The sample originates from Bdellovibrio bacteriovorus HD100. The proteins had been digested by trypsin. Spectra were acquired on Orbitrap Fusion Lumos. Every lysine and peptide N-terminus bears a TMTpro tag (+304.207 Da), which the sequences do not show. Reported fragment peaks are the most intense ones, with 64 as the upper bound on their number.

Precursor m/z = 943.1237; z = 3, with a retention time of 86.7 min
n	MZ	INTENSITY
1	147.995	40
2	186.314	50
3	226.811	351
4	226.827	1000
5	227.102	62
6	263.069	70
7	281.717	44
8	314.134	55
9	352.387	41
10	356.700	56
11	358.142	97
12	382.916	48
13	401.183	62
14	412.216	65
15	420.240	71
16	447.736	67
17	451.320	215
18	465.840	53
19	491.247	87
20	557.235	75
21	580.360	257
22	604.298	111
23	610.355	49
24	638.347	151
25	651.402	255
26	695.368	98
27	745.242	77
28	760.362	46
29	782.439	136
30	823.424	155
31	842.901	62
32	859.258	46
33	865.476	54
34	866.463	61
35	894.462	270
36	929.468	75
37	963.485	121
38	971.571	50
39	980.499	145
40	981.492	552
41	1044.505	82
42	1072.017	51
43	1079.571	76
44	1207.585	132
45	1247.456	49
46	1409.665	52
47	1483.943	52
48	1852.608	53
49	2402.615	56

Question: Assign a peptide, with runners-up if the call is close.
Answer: {"DAFGQASPEMAQFVDM[Oxidation]MAEK": "95%"}

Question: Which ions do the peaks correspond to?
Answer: 981.492 b7 | 894.462 b6 | 580.360 y2 | 651.402 y3 | 451.320 y1 | 823.424 b5 | 638.347 b3 | 980.499 y6-CH4SO | 782.439 y4 | 1207.585 b9 | 963.485 b7-H2O | 695.368 b4 | 358.142 int PEM | 1044.505 y6 | 1079.571 y7-CH4SO | 929.468 y5 | 557.235 int PEMAQ | 420.240 b1 | 263.069 int DM[Oxidation] | 227.102 int PE | 866.463 a6 | 314.134 int SPE | 865.476 y5-CH4SO | 1409.665 b11 | 610.355 a3

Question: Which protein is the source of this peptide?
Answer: YusX protein (yusX, Q6MHE7), residues 335 to 354.